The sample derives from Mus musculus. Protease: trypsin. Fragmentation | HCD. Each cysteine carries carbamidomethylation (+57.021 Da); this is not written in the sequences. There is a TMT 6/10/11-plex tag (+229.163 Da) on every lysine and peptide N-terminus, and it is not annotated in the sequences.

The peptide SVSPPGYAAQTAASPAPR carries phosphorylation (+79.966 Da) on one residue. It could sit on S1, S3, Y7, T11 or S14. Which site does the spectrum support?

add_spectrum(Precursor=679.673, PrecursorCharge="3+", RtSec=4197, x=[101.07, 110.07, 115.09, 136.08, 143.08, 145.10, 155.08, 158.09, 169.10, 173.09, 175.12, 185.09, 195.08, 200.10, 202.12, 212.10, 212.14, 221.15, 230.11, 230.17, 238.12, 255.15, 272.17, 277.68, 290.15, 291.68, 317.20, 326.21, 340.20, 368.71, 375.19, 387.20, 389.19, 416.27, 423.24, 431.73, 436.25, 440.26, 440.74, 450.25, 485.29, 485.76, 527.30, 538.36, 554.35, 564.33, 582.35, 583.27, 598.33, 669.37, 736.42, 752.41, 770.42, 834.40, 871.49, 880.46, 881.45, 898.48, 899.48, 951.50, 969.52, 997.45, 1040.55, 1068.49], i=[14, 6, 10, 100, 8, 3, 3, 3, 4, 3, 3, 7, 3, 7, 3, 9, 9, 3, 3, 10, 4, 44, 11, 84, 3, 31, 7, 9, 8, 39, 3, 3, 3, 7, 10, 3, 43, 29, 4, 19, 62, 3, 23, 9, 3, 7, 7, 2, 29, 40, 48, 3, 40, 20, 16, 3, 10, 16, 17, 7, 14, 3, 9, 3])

ion(s): b_1 at 317.20 and b_2 at 416.27 | fits: S3 | does not fit: S1. Placement on S3 fits b_3 at 583.27 and b_6 at 834.40; placement on Y7 does not. The site that agrees with y_8 at 770.42, b_6 at 834.40 and y_9 at 898.48 is S3 and not T11. Result: site S3, SVS[Phospho]PPGYAAQTAASPAPR.

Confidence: 99%
Ions assigned: imm. Y at 136.08; b_3-H3PO4 at 485.29; b_6-H3PO4 at 736.42; y_2-NH3 at 255.15; y_8 at 770.42; y_7 at 669.37; y_6 at 598.33; y_4 at 440.26; y_5 at 527.30; b_6 at 834.40; b_7-H3PO4 at 899.48; y_9 at 898.48; y_10 at 969.52; imm. Q at 101.07; y_2 at 272.17; whole tag at 230.17; y_9-NH3 at 881.45; internal AA-CO at 115.09; y_4-NH3 at 423.24; y_11 at 1040.55; internal QT-H2O at 212.10; internal AA at 143.08; b_4-H3PO4 at 582.35; y_10-H2O at 951.50; internal AQ at 200.10; internal SP at 185.09; b_1 at 317.20; b_2 at 416.27; internal PA at 169.10; y_9-H2O++ at 440.74; y_1 at 175.12; b_7 at 997.45; internal PG at 155.08; b_8 at 1068.49; internal TA at 173.09; y_9-H2O at 880.46; internal QT-CO at 202.12; y_8-H2O at 752.41; internal QT at 230.11; y_1-NH3 at 158.09; internal TA-CO at 145.10; b_3 at 583.27